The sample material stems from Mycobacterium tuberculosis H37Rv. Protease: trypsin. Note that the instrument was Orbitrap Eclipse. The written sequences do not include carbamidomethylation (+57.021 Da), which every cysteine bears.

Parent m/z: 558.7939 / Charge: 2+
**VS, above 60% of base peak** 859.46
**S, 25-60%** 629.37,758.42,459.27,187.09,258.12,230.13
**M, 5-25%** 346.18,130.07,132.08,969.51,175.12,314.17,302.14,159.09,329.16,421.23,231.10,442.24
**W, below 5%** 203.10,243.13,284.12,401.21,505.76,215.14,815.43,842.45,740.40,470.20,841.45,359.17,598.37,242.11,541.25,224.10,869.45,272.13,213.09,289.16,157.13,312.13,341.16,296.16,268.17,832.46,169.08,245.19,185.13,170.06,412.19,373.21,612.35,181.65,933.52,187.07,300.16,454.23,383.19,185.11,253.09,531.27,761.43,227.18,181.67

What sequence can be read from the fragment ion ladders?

Precursor m/z 558.7939 at 2+ works out to 1115.573 Da neutral mass.

Starting from water plus a proton (19.018), the y series reads from the C-terminus:
y1 175.12: +156.10 = R
y2 289.16: +114.04 = N
y3 346.18: +57.02 = G
y4 459.27: +113.09 = L/I
y6 629.37: +170.10 = a mass that would fit A + V, or G + L/I
y7 758.42: +129.05 = E
y8 859.46: +101.04 = T
Taking the last y ion from MH+ leaves 257.12 = a mass that would fit A + W, or E + K, or E + Q

Start at 1.007 (a proton) and follow the b series from the N-terminus:
b2 258.12: +257.11 = a mass that would fit A + W, or E + Q
b3 359.17: +101.05 = T

These singly charged ions give only part of the sequence: (257.11 Da)TE(170.10 Da)LGNR. Read L as L or I.

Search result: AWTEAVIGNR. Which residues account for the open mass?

Gap 257.11 -> AW (257.116)
Gap 170.10 -> AV (170.106)
Its calculated mass is 1115.572 Da, and the precursor gives 1115.573.

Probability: 0.99
Peak annotations: {"imm W": 159.09, "y1": 175.12, "internal TE-28": 203.10, "internal TE-18": 213.09, "a2": 230.13, "internal TE": 231.10, "b2": 258.12, "y2-17": 272.13, "internal TEA-18": 284.12, "y2": 289.16, "internal EAV": 300.16, "internal TEA": 302.14, "y3-17": 329.16, "b3-18": 341.16, "y3": 346.18, "b3": 359.17, "internal TEAV": 401.21, "y8-18^2": 421.23, "y4-17": 442.24, "y4": 459.27, "b4-18": 470.20, "b5-18": 541.25, "y6-17": 612.35, "y6": 629.37, "y7-18": 740.40, "y7": 758.42, "y8-18": 841.45, "y8": 859.46}